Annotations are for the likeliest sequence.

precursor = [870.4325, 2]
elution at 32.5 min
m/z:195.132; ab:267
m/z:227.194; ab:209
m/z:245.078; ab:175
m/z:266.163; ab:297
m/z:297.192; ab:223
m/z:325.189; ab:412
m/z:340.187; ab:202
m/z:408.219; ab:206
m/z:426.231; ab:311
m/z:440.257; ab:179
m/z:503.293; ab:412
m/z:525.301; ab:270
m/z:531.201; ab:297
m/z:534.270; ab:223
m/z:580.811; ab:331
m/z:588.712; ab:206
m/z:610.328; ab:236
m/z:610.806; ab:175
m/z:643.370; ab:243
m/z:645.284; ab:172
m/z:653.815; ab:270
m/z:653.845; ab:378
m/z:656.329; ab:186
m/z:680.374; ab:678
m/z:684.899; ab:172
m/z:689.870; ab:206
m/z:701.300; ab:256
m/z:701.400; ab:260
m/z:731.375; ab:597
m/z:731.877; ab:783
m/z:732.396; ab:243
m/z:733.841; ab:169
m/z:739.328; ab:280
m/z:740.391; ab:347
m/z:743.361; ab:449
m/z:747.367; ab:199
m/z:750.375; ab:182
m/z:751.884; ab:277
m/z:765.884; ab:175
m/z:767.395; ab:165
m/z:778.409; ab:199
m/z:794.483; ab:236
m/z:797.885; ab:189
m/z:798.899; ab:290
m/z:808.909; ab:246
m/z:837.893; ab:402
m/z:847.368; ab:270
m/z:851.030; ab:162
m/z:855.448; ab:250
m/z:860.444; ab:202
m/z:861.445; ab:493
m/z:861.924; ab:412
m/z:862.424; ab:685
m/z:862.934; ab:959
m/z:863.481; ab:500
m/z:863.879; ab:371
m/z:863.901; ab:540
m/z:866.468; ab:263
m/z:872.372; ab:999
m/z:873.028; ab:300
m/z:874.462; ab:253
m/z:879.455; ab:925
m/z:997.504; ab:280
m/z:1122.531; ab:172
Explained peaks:
y_4	503.293
y_7 +ELD	860.444
y_8 +H	997.504
y_12++	731.375
b_4	531.201
b_9	1122.531
y_11-H2O++	653.845
y_12++ 13C	731.877
Possible identities: {"FMHDIVHELDLNTR": "90%"}
Modifications: none
Mass error: +2.5 ppm
Bonds covered: 6 of 13
Order taken from the database: F1-M2, H3-D4, I5-V6, E8-L9, L11-R14

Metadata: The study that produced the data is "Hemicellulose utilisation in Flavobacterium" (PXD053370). The sample material stems from Flavobacterium sp. F52. Experimental condition: strain: DSM2064 (UW101); material: whole cells; medium: minimal A medium with glucose. Proteins were proteolysed with trypsin. Data acquired on Orbitrap Fusion.